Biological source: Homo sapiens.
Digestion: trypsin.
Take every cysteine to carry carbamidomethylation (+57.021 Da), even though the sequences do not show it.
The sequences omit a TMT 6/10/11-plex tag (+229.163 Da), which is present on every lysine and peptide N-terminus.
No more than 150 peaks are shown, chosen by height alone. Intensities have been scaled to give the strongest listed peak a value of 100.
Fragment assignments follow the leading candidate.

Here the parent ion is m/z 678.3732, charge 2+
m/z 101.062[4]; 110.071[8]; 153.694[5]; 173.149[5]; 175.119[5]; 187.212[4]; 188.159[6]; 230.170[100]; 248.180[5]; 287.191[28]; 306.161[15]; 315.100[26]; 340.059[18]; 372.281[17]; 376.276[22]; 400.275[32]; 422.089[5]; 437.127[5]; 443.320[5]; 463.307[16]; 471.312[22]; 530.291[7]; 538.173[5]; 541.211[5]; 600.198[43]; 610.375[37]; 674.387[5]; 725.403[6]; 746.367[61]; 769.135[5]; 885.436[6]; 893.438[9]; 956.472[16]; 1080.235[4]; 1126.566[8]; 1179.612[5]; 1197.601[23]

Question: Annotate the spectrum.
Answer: 376.276 (y1 +K), 463.307 (y2 +S), 610.375 (y3 +F), 725.403 (y4 +D), 885.436 (y5 +C), 956.472 (y6 +A), 287.191 (b1 +G), 400.275 (b2 +L), 471.312 (b3 +A), 746.367 (b5 +CD), 893.438 (b6 +F), 372.281 (a2), 443.320 (a3), 230.170 (intact tag)

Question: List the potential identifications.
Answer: {"GLACDFSK": "99%"}

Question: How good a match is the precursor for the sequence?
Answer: The theoretical value, m/z 678.3733, yields a relative error of -0.2 ppm.

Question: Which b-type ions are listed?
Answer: b1, b2, b3, b5 and b6.

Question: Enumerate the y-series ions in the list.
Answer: y1, y2, y3, y4, y5 and y6.

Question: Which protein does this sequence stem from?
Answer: Beta-adrenergic receptor kinase 1 (GRK2, P25098), residues 337 to 344; number of other genes with the same peptide: 1.